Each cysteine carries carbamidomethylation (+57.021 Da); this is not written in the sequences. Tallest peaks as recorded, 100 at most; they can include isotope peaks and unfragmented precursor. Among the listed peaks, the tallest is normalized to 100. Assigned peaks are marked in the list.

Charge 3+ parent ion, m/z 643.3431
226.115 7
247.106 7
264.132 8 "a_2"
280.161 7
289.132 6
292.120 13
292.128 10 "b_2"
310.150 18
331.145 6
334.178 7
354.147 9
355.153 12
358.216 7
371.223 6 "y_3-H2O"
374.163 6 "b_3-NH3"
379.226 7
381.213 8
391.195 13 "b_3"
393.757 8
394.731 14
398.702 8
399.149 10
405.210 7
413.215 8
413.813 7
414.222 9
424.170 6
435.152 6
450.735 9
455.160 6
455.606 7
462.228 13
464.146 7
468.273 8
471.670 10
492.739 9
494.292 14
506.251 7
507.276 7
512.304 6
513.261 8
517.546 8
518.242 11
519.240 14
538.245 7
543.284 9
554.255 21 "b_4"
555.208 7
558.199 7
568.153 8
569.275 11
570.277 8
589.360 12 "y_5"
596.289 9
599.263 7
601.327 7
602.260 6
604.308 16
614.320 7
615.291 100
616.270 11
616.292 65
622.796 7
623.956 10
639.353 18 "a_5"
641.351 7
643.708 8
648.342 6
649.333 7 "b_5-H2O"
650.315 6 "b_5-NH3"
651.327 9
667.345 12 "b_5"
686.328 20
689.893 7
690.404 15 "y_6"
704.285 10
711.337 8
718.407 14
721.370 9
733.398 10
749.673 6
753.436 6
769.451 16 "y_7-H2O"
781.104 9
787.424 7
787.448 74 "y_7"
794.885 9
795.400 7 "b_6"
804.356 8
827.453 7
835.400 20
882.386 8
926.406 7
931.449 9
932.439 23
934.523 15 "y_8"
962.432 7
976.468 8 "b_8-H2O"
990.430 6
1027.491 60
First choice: QYVYLQAQFPTVTLEK, 99%
Mods: none; Calculated monoisotopic mass: 1927.0091 Da; Precursor mass error: -0.9 ppm; Share of listed intensity explained: 21%; Backbone bonds with an ion: 9 of 15

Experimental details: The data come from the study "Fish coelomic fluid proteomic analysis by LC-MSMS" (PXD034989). Protease for the digest: trypsin. Data were collected on timsTOF Pro.